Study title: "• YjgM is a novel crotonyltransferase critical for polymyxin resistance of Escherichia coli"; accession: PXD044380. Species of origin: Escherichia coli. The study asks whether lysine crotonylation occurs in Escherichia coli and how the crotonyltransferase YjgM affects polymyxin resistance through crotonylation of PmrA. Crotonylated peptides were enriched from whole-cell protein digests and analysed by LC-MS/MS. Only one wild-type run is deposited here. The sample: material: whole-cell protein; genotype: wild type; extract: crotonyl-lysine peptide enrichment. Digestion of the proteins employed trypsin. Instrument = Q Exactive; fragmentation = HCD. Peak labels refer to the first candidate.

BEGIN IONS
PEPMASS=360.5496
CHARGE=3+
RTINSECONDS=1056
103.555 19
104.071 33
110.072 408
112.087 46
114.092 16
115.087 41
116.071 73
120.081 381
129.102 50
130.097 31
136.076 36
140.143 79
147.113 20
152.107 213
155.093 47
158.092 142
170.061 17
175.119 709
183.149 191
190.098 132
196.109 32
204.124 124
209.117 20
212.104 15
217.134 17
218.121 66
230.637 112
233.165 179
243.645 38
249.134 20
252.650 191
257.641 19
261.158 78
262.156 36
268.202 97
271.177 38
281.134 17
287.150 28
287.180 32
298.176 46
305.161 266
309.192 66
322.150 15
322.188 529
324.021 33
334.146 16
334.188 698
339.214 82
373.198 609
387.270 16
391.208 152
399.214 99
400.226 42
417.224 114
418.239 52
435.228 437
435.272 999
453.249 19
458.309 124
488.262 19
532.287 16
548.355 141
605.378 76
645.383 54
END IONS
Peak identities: [(110.072, "imm H"), (112.087, "imm R-17"), (120.081, "imm F"), (158.092, "y1-17"), (175.119, "y1"), (209.117, "b3-18(2+)"), (218.121, "b3(2+)"), (233.165, "int. IF-28"), (257.641, "b4-18(2+)"), (261.158, "int. IF"), (298.176, "int. K(cr)T"), (305.161, "y2-17"), (322.188, "y2"), (334.188, "b2"), (417.224, "b3-18"), (435.272, "y3"), (532.287, "b4"), (548.355, "y4")]
Ranked matches:
1. HK(cr)TPIIFR [99%]
Mods: crotonylation on K2; Elemental formula: C52H82N14O11; Calculated monoisotopic mass: 1078.6287 Da; Precursor error: -1.6 ppm; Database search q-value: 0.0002; Source protein: Isoleucine--tRNA ligase (ileS, Q8XA49); Location: 409-416; Taxon: Escherichia coli; Order not fixed by the main ion series: H1-K2